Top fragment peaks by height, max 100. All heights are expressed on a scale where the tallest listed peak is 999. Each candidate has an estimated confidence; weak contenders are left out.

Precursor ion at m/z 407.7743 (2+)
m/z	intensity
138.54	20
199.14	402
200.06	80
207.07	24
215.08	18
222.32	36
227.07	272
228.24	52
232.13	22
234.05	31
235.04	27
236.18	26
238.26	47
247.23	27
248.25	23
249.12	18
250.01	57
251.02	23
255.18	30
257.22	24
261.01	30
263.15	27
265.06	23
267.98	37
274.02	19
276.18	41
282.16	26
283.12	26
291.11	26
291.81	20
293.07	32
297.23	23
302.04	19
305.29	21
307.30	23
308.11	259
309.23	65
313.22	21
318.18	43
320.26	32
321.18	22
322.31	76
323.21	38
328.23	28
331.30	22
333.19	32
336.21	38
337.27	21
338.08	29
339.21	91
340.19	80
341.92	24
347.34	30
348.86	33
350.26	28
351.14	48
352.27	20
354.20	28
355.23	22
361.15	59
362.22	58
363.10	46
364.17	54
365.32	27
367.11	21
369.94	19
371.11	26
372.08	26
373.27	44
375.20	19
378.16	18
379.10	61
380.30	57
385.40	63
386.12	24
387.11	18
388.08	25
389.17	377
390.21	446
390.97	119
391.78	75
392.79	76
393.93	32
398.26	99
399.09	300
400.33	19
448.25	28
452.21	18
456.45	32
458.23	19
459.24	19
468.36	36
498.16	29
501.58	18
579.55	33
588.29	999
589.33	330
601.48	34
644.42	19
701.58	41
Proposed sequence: LLQILSK (prob. 40%); or LLAGLTVK (prob. 15%)
The evidence is split between these peptides.
Assignments (best match): 234.05 y2 +SK, 347.34 y3 +L, 588.29 y5 +QI, 227.07 b2 +LL, 468.36 b4 +QI, 199.14 a2, 399.09 precursor-H2O++, 589.33 y5 isotope

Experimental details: Source organism: Homo sapiens. Conditions of this sample: material: ancient dental calculus. Digestion: trypsin. MS2 resolution: low (0.5 m/z tolerance).